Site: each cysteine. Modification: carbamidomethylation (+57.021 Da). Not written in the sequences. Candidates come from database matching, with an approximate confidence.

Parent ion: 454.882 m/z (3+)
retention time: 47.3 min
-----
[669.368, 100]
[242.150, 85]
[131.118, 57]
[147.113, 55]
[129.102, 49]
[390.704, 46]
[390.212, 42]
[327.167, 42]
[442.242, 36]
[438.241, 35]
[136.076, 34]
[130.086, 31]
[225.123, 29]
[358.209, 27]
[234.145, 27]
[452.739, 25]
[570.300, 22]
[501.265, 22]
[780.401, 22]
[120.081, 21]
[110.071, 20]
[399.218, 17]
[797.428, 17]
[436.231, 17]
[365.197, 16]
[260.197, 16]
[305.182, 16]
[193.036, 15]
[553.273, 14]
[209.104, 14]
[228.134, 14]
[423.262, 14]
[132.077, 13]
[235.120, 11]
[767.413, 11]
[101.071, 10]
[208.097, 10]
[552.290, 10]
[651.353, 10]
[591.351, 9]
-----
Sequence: NCSPHMNVYLK
Confidence: 99%
Runners-up: n/a
Chemical formula: C58H91N17O17S2 | Calculated monoisotopic mass: 1361.6220 Da | Bonds covered: 6 of 10 | Protein match: Bis(5'-adenosyl)-triphosphatase ENPP4 (ENPP4, Q9Y6X5) | Position in protein: 286-296 | Species: Homo sapiens | Measured neutral mass: 1361.624 Da | Order not fixed by the main ion series: N1-S3, M6-V8
Marked peaks: 147.113 -> y1+; 260.197 -> y2+; 423.262 -> y3+; 767.413 -> y6+; 452.739 -> y7++; 501.265 -> y8++; 129.102 -> y1-H2O+; 130.086 -> y1-NH3+; 110.071 -> H immonium; 136.076 -> Y immonium

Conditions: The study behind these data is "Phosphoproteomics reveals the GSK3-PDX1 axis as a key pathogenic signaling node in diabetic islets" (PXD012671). Species listed for the study: Homo sapiens and Mus musculus. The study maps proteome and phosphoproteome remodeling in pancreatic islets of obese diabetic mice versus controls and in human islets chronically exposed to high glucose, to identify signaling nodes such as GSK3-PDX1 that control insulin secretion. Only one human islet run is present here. The sample: material: pancreatic islets. Enzyme used for proteolysis: trypsin. Fragment spectra were generated by HCD and measured on Q Exactive.